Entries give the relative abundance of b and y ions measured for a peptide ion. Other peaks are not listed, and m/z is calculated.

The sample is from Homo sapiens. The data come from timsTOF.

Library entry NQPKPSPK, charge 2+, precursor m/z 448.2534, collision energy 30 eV
244.166 100 y2
428.250 73 y4
556.345 59 y5
653.398 59 y6
749.394 63 b7

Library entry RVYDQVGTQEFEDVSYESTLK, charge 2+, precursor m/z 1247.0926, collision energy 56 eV
448.277 63 y4
534.267 18 b4
662.326 31 b5
919.463 100 b8
1041.510 67 y9

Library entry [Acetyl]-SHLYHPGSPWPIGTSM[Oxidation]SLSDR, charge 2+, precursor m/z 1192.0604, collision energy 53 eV
577.294 43 y5
680.315 71 b5
724.329 42 y6
777.368 100 b6
969.431 96 y9
1082.515 100 y10
1301.606 30 b11
1572.759 67 b14

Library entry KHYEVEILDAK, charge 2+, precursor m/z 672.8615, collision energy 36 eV
218.150 51 y2
429.224 27 b3
446.261 28 y4
558.267 85 b4
559.345 43 y5
688.388 100 y6
786.378 23 b6
787.456 86 y7
916.499 44 y8
1079.562 39 y9
1127.573 23 b9

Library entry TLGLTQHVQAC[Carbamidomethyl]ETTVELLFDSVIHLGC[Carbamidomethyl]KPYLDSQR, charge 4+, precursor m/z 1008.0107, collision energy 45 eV
618.321 37 y5
669.827 100 b12^2
820.409 69 b15^2
878.437 22 y7
941.472 29 b17^2
978.537 16 b9
1018.007 37 y17^2
1074.549 77 y18^2
1131.091 34 y19^2
1195.612 24 y20^2
1209.604 27 b11
1223.584 6 y10
1338.647 5 b12
1346.194 15 y23^2

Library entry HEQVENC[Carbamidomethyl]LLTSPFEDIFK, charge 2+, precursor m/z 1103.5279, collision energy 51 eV
494.236 100 b4
522.292 51 y4
623.278 40 b5
737.321 80 b6
895.456 77 y7
982.488 74 y8
1010.436 42 b8
1083.536 81 y9
1224.568 55 b10

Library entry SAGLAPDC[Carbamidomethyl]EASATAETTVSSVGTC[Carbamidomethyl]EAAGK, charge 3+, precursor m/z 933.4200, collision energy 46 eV
329.182 43 b4
346.208 51 y4
400.219 53 b5
497.272 25 b6
635.282 47 y6
736.329 10 y7
772.329 75 b8
793.351 100 y8
892.419 38 y9
979.451 46 y10
1066.483 70 y11
1130.478 24 b12
1165.552 52 y12
1266.599 54 y13

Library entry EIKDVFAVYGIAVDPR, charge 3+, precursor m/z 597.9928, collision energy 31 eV
272.172 55 y2
445.740 82 y8^2
486.256 63 b4
486.267 41 y4
557.304 100 y5
585.324 42 b5
670.388 19 y6
727.410 49 y7
732.393 79 b6
803.430 42 b7
890.473 28 y8
902.498 40 b8
1122.583 22 b10

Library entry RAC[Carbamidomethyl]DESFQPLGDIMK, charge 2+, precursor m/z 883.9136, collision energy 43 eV
278.153 49 y2
503.203 62 b4
563.286 33 y5
632.246 100 b5
719.278 36 b6
773.423 21 y7
866.346 24 b7
994.405 15 b8
1091.458 31 b9
1135.582 9 y10
1376.590 8 b12

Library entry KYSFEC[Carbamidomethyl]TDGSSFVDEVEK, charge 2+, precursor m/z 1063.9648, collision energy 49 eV
504.266 48 y4
526.266 52 b4
619.293 100 y5
655.309 49 b5
916.387 36 b7
952.462 51 y8
1031.414 23 b8
1312.590 57 y12

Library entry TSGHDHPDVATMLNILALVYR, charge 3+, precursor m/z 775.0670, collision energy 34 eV
424.170 42 b8^2
437.251 40 y3
473.704 36 b9^2
498.194 49 b5
509.223 41 b10^2
550.335 38 y4
559.747 52 b11^2
621.372 100 y5
625.267 64 b12^2
635.253 15 b6
681.809 48 b13^2
734.456 56 y6
738.830 32 b14^2
795.372 44 b15^2
844.974 38 y15^2
847.540 29 y7
851.914 43 b16^2
887.433 46 b17^2
946.401 22 b9
961.583 32 y8
993.509 25 b19^2
1017.438 29 b10
1068.057 25 y19^2
1074.667 34 y9
1118.486 11 b11
1205.708 11 y10
1249.527 4 b12

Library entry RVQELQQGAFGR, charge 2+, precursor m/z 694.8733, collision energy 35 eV
507.267 100 y5
513.278 52 b4
626.362 49 b5
754.421 61 b6
876.469 41 y8
939.501 18 b8
1010.538 40 b9
1157.606 23 b10

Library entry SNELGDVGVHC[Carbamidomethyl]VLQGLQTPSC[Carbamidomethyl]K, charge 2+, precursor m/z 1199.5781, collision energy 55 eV
331.125 41 b3
491.228 53 y4
592.276 31 y5
616.257 100 b6
720.334 36 y6
772.347 52 b8
833.419 15 y7
890.440 40 y8
1008.474 21 b10
1131.583 14 y10